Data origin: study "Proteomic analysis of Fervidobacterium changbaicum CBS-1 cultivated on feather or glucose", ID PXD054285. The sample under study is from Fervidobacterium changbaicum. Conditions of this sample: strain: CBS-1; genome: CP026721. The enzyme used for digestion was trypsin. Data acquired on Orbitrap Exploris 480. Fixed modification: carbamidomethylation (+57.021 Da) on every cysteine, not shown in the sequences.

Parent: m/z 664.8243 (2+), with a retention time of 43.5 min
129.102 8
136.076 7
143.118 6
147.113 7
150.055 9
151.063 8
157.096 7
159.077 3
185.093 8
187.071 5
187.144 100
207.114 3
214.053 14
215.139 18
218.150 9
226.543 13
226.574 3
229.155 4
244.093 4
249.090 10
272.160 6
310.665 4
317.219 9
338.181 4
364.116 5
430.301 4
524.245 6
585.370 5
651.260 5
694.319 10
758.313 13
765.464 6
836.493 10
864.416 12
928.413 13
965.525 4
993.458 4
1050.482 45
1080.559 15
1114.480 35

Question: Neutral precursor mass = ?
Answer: 1327.634 Da, i.e. (m/z − 1.00728) × 2.

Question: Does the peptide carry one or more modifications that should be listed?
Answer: Reportable modification: yes; oxidation on M2.

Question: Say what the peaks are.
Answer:
  147.113 y1
  218.150 y2
  317.219 y3
  430.301 y4
  836.493 y8
  965.525 y9
  1080.559 y10
  249.090 b2
  364.116 b3
  129.102 y1-H2O
  185.093 b2-CH4SO
  136.076 imm. Y

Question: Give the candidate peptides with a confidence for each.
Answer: TM(+15.99)DEATAYIVAK
Reliability: confident, 99%

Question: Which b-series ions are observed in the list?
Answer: b2 and b3.

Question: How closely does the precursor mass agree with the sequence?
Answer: m/z calculated: 664.8238. Resulting error: +0.8 ppm.